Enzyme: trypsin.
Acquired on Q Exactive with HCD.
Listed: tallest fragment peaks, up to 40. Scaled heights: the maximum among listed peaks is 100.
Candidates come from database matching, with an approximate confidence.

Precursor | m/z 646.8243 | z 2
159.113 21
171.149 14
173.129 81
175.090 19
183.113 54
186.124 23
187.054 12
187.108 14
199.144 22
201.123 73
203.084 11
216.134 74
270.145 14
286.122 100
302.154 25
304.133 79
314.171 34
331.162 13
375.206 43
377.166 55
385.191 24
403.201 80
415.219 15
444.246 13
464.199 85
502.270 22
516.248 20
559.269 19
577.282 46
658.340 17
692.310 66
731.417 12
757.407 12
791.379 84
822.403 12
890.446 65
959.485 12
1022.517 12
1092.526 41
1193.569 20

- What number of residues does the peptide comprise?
  12 residues.

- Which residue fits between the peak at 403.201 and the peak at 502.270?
  Observed 99.069, residue mass 99.068, matched to valine (V).

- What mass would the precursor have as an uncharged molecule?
  1291.634 Da. Working: subtract the proton mass 1.00728 from the m/z, then multiply by 2.

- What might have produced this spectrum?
  VTCVVVDISKDD (very high, 99%)

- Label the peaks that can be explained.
  286.122 (b3-H2O+), 464.199 (y4+), 791.379 (y7+), 173.129 (a2+), 403.201 (b4+), 304.133 (b3+), 216.134 (int SK), 201.123 (b2+), 692.310 (y6+), 890.446 (y8+), 377.166 (y3+), 183.113 (b2-H2O+), 577.282 (y5+), 375.206 (a4+), 1092.526 (y10+), 314.171 (int VVD), 302.154 (int CVV), 385.191 (b4-H2O+), 199.144 (int VV), 502.270 (b5+), 1193.569 (y11+), 559.269 (y5-H2O+), 175.090 (int CV-CO), 415.219 (int VDIS), 171.149 (int VV-CO), 444.246 (int DISK), 331.162 (int SKD), 203.084 (int CV)

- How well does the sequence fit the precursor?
  Expected m/z 646.8238; deviation +0.8 ppm.